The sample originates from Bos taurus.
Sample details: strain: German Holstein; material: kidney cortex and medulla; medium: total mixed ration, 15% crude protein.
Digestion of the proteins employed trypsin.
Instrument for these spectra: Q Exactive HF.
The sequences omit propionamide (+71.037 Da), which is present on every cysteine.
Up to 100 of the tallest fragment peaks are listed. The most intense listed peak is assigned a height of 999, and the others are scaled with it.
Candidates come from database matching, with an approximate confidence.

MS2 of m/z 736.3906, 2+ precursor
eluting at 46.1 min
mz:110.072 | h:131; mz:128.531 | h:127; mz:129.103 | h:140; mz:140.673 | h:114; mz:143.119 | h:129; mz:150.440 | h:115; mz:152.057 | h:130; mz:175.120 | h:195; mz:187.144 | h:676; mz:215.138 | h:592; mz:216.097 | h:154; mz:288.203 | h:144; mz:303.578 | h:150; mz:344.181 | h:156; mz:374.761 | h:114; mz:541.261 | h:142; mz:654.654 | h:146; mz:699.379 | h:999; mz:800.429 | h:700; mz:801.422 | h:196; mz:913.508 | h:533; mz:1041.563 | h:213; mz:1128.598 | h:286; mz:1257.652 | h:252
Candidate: TLESQLTPQAVER
Confidence: 99%
Calculated monoisotopic mass: 1470.7678 Da
Precursor error: -0.8 ppm
Matched intensity: 75%
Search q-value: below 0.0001
Protein: Serpin family D member 1 (SERPIND1, F6R4P6)
Protein positions: 435-447
Organism: Bos taurus
Observed mass: 1470.767 Da
Stretches of unproven order: T1-L2, P8-E12
Ions assigned:
mz,ion
699.379,y6+
800.429,y7+
187.144,a2+
215.138,b2+
913.508,y8+
1128.598,y10+
1257.652,y11+
1041.563,y9+
175.120,y1+
344.181,b3+
216.097,internal SQ
541.261,b5-H2O+